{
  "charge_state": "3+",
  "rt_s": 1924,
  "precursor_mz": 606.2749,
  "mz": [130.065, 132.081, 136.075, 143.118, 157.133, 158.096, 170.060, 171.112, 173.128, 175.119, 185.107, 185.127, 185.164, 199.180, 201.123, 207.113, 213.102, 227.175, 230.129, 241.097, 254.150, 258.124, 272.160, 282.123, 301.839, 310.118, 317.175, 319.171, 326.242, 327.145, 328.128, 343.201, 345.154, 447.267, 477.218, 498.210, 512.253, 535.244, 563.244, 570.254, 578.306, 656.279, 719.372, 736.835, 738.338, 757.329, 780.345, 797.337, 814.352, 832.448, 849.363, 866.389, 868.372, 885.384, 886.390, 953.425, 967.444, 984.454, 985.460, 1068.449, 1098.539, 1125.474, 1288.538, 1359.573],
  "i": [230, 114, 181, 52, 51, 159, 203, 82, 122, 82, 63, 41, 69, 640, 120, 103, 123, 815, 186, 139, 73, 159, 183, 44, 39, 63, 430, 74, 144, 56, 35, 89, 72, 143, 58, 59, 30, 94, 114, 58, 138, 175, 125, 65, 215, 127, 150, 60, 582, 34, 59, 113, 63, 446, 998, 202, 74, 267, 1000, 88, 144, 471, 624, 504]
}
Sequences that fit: {"WASLAYGDSQC[Carbamidomethyl]MGSRK": 0.99}
Molecular formula: C76H117N23O25S2
Monoisotopic mass: 1815.8032 Da
Error: -0.2 ppm
Intensity explained: 31%
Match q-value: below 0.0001
Protein match: AMP-dependent synthetase/ligase domain-containing protein (SMACR_01764, A0A8S9A0U6)
Protein positions: 72-87
Organism: Sordaria macrospora
Measured neutral mass: 1815.803 Da
Order not fixed by the main ion series: W1-A2, G13-K16
Peak labels: 136.075 [immonium Y], 230.129 [a2], 254.150 [int. ASL-18], 258.124 [b2], 272.160 [int. ASL], 327.145 [b3-18], 345.154 [b3], 447.267 [y4], 477.218 [y8(2+)], 563.244 [y10(2+)], 578.306 [y5], 736.835 [y13(2+)], 738.338 [y6], 780.345 [y14(2+)], 849.363 [y7-17], 866.389 [y7], 953.425 [y8], 1068.449 [y9], 1125.474 [y10], 1288.538 [y11], 1359.573 [y12]
Likely co-fragmented peptide: ILVAGTSAYC[Carbamidomethyl]R (2+), giving 175.119 [y1], 227.175 [b2], 326.242 [b3], 498.210 [y3], 656.279 [y5], 757.329 [y6], 814.352 [y7], 885.384 [y8], 984.454 [y9]

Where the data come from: In terms of species, the sample is from Sordaria macrospora. The sample: strain: R19027 (wild type); genotype: wild type; genome: PRJNA391581; material: mycelium; time: 7 days; medium: BMM liquid medium; method: trypsin digestion, pH 8. Digestion of the proteins employed trypsin.